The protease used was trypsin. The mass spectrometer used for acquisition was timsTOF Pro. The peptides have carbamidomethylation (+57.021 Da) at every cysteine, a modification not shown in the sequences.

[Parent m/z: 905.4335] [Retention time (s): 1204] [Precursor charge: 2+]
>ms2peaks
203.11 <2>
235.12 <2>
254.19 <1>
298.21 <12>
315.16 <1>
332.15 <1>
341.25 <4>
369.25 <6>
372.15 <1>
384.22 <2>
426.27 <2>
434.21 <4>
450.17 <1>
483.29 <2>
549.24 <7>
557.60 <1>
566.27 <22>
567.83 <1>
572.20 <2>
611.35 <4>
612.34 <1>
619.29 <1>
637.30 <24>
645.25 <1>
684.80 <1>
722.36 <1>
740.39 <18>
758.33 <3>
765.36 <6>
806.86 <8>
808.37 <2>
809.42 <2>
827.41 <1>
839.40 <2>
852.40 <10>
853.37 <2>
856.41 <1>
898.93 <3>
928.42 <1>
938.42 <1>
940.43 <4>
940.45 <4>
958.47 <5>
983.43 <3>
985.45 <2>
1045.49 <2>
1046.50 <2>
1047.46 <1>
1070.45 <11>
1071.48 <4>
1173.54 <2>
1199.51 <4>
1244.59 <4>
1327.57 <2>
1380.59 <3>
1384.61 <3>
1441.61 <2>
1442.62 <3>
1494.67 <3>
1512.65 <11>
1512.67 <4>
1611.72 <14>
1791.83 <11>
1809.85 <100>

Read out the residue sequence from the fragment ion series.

Precursor record: m/z 905.4335 | charge 2+ | neutral mass 1808.852 Da.

y ions: C-terminus first, starting mass water plus a proton (19.018):
y(n) 332.15: +313.13 = residues left unassigned
y(n) 566.27: +234.12 = possibly A + Y, or F + S, or H + P (order not shown)
y(n) 637.30: +71.03 = A
y(n) 765.36: +128.06 = Q
y(n) 852.40: +87.04 = S
y(n) 983.43: +131.03 = M
y(n) 1070.45: +87.02 = S
y(n) 1199.51: +129.06 = E
y(n) 1327.57: +128.06 = Q
y(n) 1384.61: +57.04 = G
y(n) 1441.61: +57.00 = G
y(n) 1512.65: +71.04 = A
y(n) 1611.72: +99.07 = V
From the last y ion up to MH+: 198.14 = a gap consistent with V + V

The b series is read from the N-terminus and starts from a proton (1.007):
b(n) 298.21: +297.20 = residues left unassigned
b(n) 369.25: +71.04 = A
b(n) 426.27: +57.02 = G
b(n) 483.29: +57.02 = G
b(n) 611.35: +128.06 = Q
b(n) 740.39: +129.04 = E
b(n) 958.47: +218.08 = possibly A + M(+15.99), or M + S (order not shown)
b(n) 1045.49: +87.02 = S
b(n) 1173.54: +128.05 = Q
b(n) 1244.59: +71.05 = A

The steps fix [gap 198.14]VAGGQESMSQA[gap 234.12][gap 313.13], where a mass stands for residues that they leave open.

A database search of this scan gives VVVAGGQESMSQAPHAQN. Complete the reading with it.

198.14: VV, 198.137 by calculation
234.12: PH, 234.112 by calculation
313.13: AQN, 313.139 by calculation
Whole peptide: calculated 1808.848 Da, measured 1808.852.

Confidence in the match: 99%
Annotated peaks: int. PH 235.12 | b3 298.21 | y3 332.15 | a4 341.25 | b4 369.25 | b5 426.27 | int. QAPH 434.21 | b6 483.29 | y5-NH3 549.24 | y5 566.27 | b7 611.35 | y6 637.30 | b8 740.39 | y7 765.36 | b9-H2O 809.42 | b17^2 839.40 | y8 852.40 | b10-H2O 940.45 | b10 958.47 | y9 983.43 | b11 1045.49 | b11 iso1 1046.50 | y10 1070.45 | b12 1173.54 | y11 1199.51 | b13 1244.59 | y12 1327.57 | y13 1384.61 | y14 1441.61 | y14 iso1 1442.62 | y15-H2O 1494.67 | y15 1512.65 | y16 1611.72 | precursor 1809.85